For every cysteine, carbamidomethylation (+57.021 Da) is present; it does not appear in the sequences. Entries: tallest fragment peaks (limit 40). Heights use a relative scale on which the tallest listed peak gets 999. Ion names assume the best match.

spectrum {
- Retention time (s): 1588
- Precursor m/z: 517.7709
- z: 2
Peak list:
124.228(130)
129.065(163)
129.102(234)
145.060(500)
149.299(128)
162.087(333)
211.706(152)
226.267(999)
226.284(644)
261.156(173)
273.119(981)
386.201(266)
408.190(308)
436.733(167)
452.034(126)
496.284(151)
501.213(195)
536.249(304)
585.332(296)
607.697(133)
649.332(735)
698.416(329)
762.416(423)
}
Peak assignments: 261.16 y2, 408.19 y3, 536.25 y4, 649.33 y5, 762.42 y6, 145.06 b2, 273.12 b3, 386.20 b4, 129.10 y1-H2O, 585.33 y5-CH4SO, 698.42 y6-CH4SO
Putative IDs: {"SGQLIQM(ox)NK": 0.99}
Cleavages seen: 6 of 8
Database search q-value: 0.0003
From protein: DNA-directed RNA polymerase subunit beta'' (rpoC2, Q7PCJ6)
Species: Chlamydomonas reinhardtii
Stretches of unproven order: S1-G2, N8-K9

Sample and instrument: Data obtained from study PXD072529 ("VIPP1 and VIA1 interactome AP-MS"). The study's record names Synechocystis sp. PCC 6803 and Chlamydomonas reinhardtii. Digitonin lysis, anti-VIPP1 (Protein A Dynabeads) or anti-FLAG M2 immunoprecipitation, SDS-PAGE, in-gel reduction, alkylation and trypsin digestion; nano-LC C18 with Orbitrap Exploris 480 FAIMS DDA or Orbitrap Astral DIA. The sample: extract: co-immunoprecipitation eluate, in-gel trypsin digest. The protease used was trypsin. Peptide fragmentation: HCD.